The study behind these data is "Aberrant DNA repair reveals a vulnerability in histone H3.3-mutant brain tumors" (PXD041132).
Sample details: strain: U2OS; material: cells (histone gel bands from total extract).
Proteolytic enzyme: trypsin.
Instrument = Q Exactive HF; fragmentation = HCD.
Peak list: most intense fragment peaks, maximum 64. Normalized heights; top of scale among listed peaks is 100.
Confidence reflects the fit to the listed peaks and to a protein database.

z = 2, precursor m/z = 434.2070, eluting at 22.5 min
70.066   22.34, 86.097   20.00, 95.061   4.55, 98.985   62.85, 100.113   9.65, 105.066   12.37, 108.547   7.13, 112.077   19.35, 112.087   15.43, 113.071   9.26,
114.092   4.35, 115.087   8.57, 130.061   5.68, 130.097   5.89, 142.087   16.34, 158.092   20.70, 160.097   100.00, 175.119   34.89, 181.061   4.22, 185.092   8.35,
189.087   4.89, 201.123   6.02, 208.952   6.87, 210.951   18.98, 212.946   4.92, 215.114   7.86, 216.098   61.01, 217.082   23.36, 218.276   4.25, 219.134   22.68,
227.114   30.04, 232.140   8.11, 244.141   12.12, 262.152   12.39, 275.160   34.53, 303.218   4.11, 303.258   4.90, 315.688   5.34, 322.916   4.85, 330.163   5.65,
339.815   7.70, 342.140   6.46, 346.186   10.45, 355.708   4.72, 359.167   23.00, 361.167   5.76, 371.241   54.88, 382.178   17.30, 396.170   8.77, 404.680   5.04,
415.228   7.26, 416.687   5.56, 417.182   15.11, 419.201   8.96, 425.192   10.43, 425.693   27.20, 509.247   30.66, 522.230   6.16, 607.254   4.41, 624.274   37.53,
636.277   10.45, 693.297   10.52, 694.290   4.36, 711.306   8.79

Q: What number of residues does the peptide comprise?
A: It has 7 residues.

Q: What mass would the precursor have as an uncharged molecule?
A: Subtract 1.00728 from the m/z and multiply the result by 2: 866.399 Da.

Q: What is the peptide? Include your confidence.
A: SRDYNGR
Conf.: 98%

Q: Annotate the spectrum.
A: 624.274 -> y5 | 175.119 -> y1 | 509.247 -> y4 | 227.114 -> b2-NH3 | 425.693 -> precursor-NH3++ | 359.167 -> b3 | 158.092 -> y1-NH3 | 382.178 -> y6-NH3++ | 112.087 -> imm(R-NH3) | 244.141 -> b2 | 693.297 -> b6 | 346.186 -> y3 | 636.277 -> b5 | 232.140 -> y2 | 215.114 -> y2-NH3 | 342.140 -> b3-NH3 | 522.230 -> b4 | 607.254 -> y5-NH3